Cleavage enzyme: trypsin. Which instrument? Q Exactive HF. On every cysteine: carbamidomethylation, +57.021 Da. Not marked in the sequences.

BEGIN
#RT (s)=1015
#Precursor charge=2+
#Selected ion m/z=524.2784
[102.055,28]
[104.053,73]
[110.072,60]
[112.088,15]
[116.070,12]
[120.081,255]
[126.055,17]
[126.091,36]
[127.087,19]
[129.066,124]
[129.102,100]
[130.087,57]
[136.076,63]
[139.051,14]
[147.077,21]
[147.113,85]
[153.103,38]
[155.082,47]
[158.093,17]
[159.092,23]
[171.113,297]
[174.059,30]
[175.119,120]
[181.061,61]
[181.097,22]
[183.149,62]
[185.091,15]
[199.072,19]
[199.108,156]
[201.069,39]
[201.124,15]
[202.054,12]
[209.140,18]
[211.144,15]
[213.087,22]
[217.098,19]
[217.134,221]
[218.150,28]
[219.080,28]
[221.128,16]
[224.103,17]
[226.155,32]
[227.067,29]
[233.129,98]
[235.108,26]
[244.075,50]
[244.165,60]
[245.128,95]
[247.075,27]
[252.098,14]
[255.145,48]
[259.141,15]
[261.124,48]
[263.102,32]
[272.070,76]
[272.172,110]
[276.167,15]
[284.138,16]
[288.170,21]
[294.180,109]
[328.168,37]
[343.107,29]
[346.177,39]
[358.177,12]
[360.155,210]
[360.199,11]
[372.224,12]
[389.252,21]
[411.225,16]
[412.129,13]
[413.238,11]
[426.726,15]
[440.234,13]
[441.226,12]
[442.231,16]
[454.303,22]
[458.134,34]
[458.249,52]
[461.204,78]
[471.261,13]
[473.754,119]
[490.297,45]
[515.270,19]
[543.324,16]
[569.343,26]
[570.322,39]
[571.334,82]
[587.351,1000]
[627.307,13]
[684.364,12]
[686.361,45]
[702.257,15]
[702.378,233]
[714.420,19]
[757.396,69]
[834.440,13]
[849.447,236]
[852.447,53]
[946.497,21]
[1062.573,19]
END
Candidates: {"TPFDPTLTR": "99%"}
Theoretical neutral mass: 1046.5397 Da
Matched intensity: 60%
Bonds covered: 8 of 8
Protein: Plasminogen activator inhibitor 1 (serpine1, A0A8K1DEA0)
Organism: Ctenopharyngodon idella
Neutral mass: 1046.542 Da
Residues the ladder does not order: none
Ions assigned:
- 175.119: y1
- 276.167: y2
- 389.252: y3
- 490.297: y4
- 587.351: y5
- 294.180: y5²⁺
- 702.378: y6
- 849.447: y7
- 946.497: y8
- 473.754: y8²⁺
- 199.108: b2
- 346.177: b3
- 461.204: b4
- 158.093: y1-NH3
- 259.141: y2-NH3
- 372.224: y3-NH3
- 569.343: y5-H2O
- 570.322: y5-NH3
- 684.364: y6-H2O
- 181.097: b2-H2O
- 328.168: b3-H2O
- 171.113: a2
- 515.270: precursor-H2O²⁺
- 185.091: internal DP-CO
- 213.087: internal DP
- 217.134: internal PF-CO
- 235.108: internal FD-CO
- 245.128: internal PF
- 263.102: internal FD
- 360.155: internal PFD
- 413.238: internal PTLT
- 112.088: R-NH3 immonium
- 120.081: F immonium